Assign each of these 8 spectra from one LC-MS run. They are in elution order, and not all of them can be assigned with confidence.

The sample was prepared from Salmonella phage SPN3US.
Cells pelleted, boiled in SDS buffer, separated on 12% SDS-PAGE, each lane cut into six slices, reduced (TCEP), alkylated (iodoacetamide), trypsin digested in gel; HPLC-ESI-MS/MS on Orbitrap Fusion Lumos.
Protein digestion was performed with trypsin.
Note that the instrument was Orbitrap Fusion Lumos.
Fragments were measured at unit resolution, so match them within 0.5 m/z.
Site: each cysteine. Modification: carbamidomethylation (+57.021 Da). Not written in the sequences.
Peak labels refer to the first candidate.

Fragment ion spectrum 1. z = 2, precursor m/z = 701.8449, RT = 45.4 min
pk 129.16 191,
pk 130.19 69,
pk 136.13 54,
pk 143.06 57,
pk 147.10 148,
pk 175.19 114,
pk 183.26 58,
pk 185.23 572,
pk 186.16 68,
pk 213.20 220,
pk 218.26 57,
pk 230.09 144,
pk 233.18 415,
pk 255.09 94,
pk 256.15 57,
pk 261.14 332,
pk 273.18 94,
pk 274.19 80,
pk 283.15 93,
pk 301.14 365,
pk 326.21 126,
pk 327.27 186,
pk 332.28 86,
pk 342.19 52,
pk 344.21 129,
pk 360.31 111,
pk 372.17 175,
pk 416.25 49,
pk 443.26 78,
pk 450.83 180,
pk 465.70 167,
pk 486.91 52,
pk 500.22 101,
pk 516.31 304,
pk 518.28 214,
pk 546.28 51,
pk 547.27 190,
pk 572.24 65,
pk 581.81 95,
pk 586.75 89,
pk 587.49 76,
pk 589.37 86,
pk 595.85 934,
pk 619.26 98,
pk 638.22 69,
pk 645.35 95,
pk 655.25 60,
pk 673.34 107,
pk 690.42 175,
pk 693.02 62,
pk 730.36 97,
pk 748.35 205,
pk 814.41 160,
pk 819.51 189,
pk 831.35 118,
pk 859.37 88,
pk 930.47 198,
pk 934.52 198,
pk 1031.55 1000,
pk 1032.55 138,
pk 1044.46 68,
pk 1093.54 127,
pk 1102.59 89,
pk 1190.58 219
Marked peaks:
129.16: b2
175.19: y1
186.16: b3
273.18: a4
274.19: y2
283.15: b4-H2O
301.14: b4
344.21: a5
372.17: b5
516.31: y9++
589.37: y5
673.34: y6-NH3
690.42: y6
693.02: p-H2O++
814.41: b9
819.51: y7
934.52: y8
1031.55: y9
1032.55: y9 iso1
1102.59: y10
Candidate peptides: {"AGGDAPDQ(+0.98)TTTIVR": "secure, 99%"}
Precursor error: +1.2 ppm
Explained intensity: 37%
Bond coverage: 10 of 13
Residues whose order the peaks leave open: A1-G2, T10-I12

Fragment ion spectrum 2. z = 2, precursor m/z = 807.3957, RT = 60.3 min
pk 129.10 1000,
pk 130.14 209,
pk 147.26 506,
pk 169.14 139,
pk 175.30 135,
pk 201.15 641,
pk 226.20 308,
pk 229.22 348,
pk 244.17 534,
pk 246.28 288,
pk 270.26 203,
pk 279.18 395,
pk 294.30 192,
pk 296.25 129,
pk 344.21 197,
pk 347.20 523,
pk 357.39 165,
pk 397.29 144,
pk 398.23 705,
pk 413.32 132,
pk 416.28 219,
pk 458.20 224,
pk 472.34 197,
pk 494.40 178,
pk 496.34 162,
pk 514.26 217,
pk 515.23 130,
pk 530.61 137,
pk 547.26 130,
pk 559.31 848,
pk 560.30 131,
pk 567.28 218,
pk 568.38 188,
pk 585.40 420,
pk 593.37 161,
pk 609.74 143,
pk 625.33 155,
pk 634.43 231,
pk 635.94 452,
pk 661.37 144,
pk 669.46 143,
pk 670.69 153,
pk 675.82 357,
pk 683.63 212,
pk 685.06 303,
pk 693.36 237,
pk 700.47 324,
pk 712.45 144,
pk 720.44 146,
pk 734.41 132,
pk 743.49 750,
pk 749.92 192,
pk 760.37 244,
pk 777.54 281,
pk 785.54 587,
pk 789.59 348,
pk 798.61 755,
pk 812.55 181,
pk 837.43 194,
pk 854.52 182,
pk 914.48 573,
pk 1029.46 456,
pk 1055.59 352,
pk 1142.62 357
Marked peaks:
129.10: y1-H2O
147.26: y1
201.15: a2
229.22: b2
246.28: y2
344.21: b3
347.20: y3
472.34: b4
559.31: y5
560.30: y5 iso1
585.40: b5
634.43: b10++
635.94: y10++
685.06: b11++
693.36: y11++
700.47: b6
734.41: b12++
749.92: y12++
777.54: y6
798.61: p-H2O++
837.43: b7
914.48: y7
1029.46: y8
1055.59: b8
1142.62: y9
Candidate peptides: {"DLDKLDHW(+31.99)PDTVK": "probable, 90%"}
Precursor error: +2.2 ppm
Explained intensity: 52%
Bond coverage: 11 of 12
Residues whose order the peaks leave open: P9-D10

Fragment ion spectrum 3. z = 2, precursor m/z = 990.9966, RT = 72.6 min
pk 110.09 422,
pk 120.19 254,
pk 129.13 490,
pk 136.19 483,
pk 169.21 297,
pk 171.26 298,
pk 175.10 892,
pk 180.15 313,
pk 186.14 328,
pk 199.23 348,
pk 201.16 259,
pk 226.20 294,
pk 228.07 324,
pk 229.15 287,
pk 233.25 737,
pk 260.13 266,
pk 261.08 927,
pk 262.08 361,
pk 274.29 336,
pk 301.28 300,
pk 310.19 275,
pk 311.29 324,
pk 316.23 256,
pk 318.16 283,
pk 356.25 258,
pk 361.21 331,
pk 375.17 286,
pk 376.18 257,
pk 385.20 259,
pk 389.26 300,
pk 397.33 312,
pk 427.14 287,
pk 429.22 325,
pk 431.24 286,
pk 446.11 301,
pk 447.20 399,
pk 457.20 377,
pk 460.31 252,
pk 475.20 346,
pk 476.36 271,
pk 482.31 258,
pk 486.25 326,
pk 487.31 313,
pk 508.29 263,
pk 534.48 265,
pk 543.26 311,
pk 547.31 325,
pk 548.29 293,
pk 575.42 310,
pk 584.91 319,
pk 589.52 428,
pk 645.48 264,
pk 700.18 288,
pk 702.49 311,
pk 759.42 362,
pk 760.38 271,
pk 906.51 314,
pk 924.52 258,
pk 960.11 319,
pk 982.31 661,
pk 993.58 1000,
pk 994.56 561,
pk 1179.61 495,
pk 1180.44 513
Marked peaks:
175.10: y1
233.25: a2
261.08: b2
274.29: y2
361.21: y3
376.18: b3
475.20: y4
486.25: b4-H2O
543.26: b5-H2O
645.48: y12-H2O++
702.49: y6
759.42: y7
906.51: y8
982.31: p-H2O++
993.58: y9
994.56: y9 iso1
1179.61: y11
Candidate peptides: {"M(+15.99)LN(+0.98)QGLQSVSFGQVNSVR": "uncertain, 40%", "M(+15.99)LNQ(+0.98)GLQSVSFGQVNSVR": "outside chance, 30%", "M(+15.99)LNQGLQ(+0.98)SVSFGQVNSVR": "outside chance, 25%"}

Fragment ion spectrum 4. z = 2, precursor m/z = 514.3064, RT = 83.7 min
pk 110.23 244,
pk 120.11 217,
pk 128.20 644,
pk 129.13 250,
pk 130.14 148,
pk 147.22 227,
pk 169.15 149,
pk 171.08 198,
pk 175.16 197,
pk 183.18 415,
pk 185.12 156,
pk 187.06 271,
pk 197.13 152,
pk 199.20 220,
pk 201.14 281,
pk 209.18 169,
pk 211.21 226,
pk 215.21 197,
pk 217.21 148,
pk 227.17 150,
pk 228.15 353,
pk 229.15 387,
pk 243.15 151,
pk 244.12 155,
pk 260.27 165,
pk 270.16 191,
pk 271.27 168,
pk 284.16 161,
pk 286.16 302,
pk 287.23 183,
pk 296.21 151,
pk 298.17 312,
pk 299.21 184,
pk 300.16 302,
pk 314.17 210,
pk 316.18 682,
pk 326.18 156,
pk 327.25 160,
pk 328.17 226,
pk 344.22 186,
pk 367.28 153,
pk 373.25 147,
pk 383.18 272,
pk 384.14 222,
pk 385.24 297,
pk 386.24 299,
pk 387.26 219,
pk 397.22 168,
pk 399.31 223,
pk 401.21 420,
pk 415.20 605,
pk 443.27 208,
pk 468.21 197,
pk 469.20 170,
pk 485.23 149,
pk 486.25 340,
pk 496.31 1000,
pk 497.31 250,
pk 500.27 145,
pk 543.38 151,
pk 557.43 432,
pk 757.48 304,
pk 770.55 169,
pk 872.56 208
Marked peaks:
128.20: a1
147.22: y1
243.15: a2 or y2-NH3
260.27: y2
373.25: y3
386.24: b3
485.23: b4
543.38: y5
757.48: y7
872.56: y8
Candidate peptides: {"(+42.01)-LDDVVALIK": "outside chance, 35%"}

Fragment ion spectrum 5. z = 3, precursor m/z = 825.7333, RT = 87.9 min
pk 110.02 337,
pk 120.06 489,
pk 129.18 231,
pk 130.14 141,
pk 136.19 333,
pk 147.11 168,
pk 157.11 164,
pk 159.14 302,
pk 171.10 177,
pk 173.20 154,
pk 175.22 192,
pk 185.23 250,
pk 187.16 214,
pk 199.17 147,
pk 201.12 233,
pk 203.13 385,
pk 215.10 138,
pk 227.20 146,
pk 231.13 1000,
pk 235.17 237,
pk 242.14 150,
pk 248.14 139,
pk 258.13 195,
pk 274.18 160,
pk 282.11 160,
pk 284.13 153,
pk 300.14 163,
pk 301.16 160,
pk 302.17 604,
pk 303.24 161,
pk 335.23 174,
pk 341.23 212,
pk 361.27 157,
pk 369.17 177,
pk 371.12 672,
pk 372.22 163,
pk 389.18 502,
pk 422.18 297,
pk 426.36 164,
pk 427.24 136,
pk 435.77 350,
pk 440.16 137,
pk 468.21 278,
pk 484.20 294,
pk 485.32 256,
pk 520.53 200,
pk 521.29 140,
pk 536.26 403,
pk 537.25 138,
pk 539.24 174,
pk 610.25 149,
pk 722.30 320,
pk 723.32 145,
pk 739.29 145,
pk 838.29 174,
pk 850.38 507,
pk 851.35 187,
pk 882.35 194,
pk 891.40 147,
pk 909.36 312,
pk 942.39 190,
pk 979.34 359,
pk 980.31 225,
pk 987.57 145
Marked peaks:
110.02: immonium H
120.06: immonium F
147.11: y1
159.14: immonium W
203.13: a2
231.13: b2
248.14: y2
274.18: a3
284.13: b3-H2O
302.17: b3
335.23: y3
371.12: b4-H2O
372.22: b4-H2O iso1
389.18: b4
422.18: y4
435.77: b9++
484.20: b5-H2O
536.26: y5
537.25: y5 iso1
722.30: y6
723.32: y6 iso1
850.38: y8
851.35: y8 iso1
979.34: y9
980.31: y9 iso1
987.57: y19++
Candidate peptides: {"(+26.02)-FGASISGSHVAIDDIEGAWNSSTK": "probable, 90%"}
Precursor error: +2.7 ppm
Explained intensity: 55%
Bond coverage: 13 of 23
Residues whose order the peaks leave open: F1-G2, S6-H9, V10-I15, G17-A18

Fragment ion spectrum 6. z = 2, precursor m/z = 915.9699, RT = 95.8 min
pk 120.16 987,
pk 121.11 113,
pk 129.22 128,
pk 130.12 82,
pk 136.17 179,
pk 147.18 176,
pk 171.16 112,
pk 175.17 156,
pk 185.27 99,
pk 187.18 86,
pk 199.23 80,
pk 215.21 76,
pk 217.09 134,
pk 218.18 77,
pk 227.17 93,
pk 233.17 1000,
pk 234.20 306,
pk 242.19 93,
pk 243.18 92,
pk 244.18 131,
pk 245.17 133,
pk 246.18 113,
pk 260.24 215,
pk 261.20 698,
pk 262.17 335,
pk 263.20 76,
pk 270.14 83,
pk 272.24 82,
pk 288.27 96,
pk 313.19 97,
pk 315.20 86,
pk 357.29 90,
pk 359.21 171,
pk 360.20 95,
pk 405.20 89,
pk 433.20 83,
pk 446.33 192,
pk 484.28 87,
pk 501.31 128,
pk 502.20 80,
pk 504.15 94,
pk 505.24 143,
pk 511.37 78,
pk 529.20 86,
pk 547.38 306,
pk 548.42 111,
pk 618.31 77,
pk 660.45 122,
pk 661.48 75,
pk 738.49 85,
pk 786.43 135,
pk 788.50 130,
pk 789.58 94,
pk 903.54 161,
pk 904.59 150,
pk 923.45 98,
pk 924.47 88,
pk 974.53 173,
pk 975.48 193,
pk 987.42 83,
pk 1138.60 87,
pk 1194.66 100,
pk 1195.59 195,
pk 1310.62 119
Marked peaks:
129.22: y1-H2O
136.17: immonium Y
147.18: y1
233.17: a2
242.19: y2-H2O
260.24: y2
261.20: b2
359.21: y3
446.33: y4
505.24: b4-NH3
547.38: y5
548.42: y5 iso1
660.45: y6
788.50: y7
903.54: y8
974.53: y9
1194.66: y11
Candidate peptides: {"FLFNN(+0.98)GYADQITSVLK": "uncertain, 45%", "FLFNNGYADQ(+0.98)ITSVLK": "uncertain, 45%", "FLFN(+0.98)NGYADQITSVLK": "outside chance, 5%"}

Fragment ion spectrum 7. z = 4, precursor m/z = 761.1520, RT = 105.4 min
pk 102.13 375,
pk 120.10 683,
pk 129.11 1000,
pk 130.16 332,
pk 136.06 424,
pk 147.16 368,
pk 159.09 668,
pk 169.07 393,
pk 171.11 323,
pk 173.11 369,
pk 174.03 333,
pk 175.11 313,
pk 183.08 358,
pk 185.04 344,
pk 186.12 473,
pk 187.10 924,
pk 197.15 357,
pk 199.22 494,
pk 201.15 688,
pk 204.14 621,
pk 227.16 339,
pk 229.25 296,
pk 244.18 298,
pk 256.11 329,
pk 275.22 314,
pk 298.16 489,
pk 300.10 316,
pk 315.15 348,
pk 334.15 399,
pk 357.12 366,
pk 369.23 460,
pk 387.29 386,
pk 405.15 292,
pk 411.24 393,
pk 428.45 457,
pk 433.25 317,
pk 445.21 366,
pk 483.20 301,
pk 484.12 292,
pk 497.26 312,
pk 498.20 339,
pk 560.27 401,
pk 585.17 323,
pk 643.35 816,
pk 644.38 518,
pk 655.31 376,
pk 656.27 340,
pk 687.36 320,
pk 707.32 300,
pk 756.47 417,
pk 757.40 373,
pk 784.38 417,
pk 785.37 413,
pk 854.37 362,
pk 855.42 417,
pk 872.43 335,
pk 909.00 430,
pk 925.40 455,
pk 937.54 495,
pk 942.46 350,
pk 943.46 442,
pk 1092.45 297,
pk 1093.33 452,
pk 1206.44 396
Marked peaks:
129.11: y1-H2O
147.16: y1
159.09: b2
275.22: y2
428.45: b9++
483.20: b5
643.35: y6
655.31: b7
756.47: y7
784.38: b8
855.42: b9
942.46: y9
Candidate peptides: {"TGKPVTAEAENAADW(+31.99)VLNSLADLPSAIKK": "outside chance, 30%"}

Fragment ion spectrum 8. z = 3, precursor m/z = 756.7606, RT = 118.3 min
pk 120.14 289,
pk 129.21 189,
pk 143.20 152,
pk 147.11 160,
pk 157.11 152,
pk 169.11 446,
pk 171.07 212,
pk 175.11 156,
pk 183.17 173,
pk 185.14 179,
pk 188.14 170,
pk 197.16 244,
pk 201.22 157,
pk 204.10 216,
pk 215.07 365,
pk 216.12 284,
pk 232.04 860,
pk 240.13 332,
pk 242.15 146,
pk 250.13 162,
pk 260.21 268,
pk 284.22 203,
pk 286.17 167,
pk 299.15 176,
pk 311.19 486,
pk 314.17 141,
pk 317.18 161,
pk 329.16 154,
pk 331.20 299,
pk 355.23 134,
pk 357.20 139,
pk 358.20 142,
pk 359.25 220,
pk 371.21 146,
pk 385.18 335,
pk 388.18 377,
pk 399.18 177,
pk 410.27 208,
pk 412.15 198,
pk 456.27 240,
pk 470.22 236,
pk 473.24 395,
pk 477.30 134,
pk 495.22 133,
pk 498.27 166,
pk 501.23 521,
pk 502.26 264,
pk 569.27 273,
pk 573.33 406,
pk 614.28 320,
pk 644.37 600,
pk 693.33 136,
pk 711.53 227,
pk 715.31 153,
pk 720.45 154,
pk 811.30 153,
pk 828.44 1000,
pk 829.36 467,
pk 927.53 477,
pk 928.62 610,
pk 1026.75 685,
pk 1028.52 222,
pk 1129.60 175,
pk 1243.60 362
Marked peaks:
147.11: y1
204.10: a2
232.04: b2
242.15: y2-H2O
260.21: y2
331.20: b3
359.25: y3
388.18: b4
473.24: a5
501.23: b5
502.26: y4
573.33: y5
614.28: b6
644.37: y6
715.31: b7
720.45: y14++
811.30: b8-H2O
828.44: y8
927.53: y9
1028.52: y10
1129.60: y11
1243.60: y12
Candidate peptides: {"ACVGIITNPVNTTVAIAAE(+14.02)VLK": "probable, 90%"}
Precursor error: +1.8 ppm
Explained intensity: 44%
Bond coverage: 18 of 21
Residues whose order the peaks leave open: A1-C2, P9-V10, A15-I16